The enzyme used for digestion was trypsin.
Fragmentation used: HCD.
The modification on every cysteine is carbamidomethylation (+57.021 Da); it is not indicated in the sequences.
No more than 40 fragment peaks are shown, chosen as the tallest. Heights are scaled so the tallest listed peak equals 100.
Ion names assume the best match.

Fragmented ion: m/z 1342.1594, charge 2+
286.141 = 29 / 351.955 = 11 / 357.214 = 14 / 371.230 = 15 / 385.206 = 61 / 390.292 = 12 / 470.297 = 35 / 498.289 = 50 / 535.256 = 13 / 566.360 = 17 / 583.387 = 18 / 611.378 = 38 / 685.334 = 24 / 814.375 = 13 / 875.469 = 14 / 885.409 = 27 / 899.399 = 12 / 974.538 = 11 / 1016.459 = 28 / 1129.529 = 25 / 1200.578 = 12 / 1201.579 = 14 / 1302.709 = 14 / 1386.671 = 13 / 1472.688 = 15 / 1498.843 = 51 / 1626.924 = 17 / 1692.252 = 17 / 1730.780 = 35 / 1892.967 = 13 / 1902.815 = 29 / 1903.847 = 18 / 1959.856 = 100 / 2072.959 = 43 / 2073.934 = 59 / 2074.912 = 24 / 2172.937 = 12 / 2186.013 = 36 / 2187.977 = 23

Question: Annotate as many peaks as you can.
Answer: 685.334: y5, 814.375: y6, 885.409: y7, 1016.459: y8, 1129.529: y9, 1200.578: y10, 1472.688: y13, 1730.780: y16, 1902.815: y18, 1959.856: y19, 2072.959: y20, 2186.013: y21, 286.141: b3, 498.289: b5, 611.378: b6, 470.297: a5, 583.387: a6, 1201.579: y10 isotope

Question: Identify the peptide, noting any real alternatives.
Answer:
* LN[+0.9840]GLVIIGGDGSNSNAALMAEYFAER, high

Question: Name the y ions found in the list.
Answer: y5, y6, y7, y8, y9, y10, y13, y16, y18, y19, y20 and y21.